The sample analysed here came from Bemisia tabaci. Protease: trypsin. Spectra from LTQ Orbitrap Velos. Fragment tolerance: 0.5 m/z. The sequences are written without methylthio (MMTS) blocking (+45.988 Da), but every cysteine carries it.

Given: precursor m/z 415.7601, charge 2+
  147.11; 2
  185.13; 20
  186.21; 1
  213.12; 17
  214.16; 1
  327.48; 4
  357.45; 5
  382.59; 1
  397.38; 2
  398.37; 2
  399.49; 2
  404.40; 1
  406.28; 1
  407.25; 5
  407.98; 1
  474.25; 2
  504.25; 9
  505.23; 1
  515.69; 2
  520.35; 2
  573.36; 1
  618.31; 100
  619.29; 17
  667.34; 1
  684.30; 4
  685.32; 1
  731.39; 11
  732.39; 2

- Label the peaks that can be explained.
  [(147.11, "y1 +K"), (504.25, "y4 +FPI"), (618.31, "y5 +N"), (731.39, "y6 +L"), (213.12, "b2 +VL"), (474.25, "b4 +NF"), (684.30, "b6 +PI"), (185.13, "a2"), (505.23, "y4 isotope"), (619.29, "y5 isotope"), (685.32, "b6 isotope"), (732.39, "y6 isotope")]

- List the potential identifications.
  * VLNFPIK [secure, 99%]

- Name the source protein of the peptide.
  Circadian clock-controlled protein (BEMITA_LOCUS5118, A0A9P0A9L7), residues 145 to 151.

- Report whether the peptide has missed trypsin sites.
  No, none.

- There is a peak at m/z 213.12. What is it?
  The peak at m/z 213.12 belongs to b2, i.e. the first 2 residues (VL), charge 1+.